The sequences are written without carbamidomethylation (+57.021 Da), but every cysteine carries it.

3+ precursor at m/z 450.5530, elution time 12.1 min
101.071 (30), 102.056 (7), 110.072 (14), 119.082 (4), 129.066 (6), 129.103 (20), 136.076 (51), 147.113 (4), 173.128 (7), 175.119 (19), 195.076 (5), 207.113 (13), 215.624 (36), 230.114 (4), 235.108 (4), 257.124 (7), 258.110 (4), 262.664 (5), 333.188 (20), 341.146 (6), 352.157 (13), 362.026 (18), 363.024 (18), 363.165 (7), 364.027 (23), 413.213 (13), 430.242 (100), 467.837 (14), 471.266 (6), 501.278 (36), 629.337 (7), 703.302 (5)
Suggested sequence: YAQQETQAPGTR 99%
Theoretical neutral mass: 1348.6371 Da | Error: +0.0 ppm | Backbone bonds with an ion: 7 of 11 | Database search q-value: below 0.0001 | Source protein: Excalibur calcium-binding domain-containing protein (Pden_0577, A1AZJ5) | Organism: Paracoccus denitrificans
Annotated peaks: y1 175.119, y3 333.188, y4 430.242, y4++ 215.624, y5 501.278, y6 629.337, b2 235.108, b3 363.165, y4-NH3 413.213, b6-H2O 703.302, a2 207.113, int TQ 230.114, int QQ 257.124, int QE 258.110, imm. Q 101.071, imm. E 102.056, imm. Y 136.076

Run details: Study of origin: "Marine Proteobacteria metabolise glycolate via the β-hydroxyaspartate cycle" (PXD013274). Source organism: Paracoccus denitrificans PD1222. Recorded for this sample: strain: PD1222; material: cells; time: mid-exponential phase; extract: SDS lysate, tryptic peptides (SP3). The proteins underwent trypsin digestion. The data come from Q Exactive.